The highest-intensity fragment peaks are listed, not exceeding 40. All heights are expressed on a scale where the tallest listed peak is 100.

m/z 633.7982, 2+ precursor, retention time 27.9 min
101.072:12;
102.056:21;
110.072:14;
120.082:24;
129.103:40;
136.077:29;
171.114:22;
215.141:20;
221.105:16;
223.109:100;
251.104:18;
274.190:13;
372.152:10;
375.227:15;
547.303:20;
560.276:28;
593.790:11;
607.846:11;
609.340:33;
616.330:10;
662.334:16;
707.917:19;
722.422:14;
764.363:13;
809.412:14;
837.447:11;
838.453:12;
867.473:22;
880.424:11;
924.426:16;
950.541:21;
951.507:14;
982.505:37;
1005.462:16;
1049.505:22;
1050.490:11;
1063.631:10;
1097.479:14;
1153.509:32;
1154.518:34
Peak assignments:
547.303,y4
662.334,y5
809.412,y6
924.426,y7
1153.509,y10
171.114,b2
101.072,imm. Q
120.082,imm. F
1154.518,y10 13C
Ranking: {"LGGDDFDQRIM": "99%"}
Formula: C53H83N15O19S
Monoisotopic mass: 1265.5710 Da
Error: +8.5 ppm
Backbone bonds with an ion: 6 of 10
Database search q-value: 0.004
Order taken from the database: G3-D4, Q8-M11

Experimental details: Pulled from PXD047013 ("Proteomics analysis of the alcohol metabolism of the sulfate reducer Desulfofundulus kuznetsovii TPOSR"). Organism: Desulfofundulus sp. TPOSR. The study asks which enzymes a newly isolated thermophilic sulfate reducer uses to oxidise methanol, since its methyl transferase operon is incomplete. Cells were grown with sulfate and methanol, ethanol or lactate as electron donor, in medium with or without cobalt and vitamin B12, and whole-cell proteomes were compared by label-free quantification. Sample details: strain: TPOSR (DSM 110707); genome: GCF_011393055.1; material: cells; time: mid-exponential phase. Digestion was done with trypsin. Instrument = Orbitrap Exploris 480; fragmentation = HCD.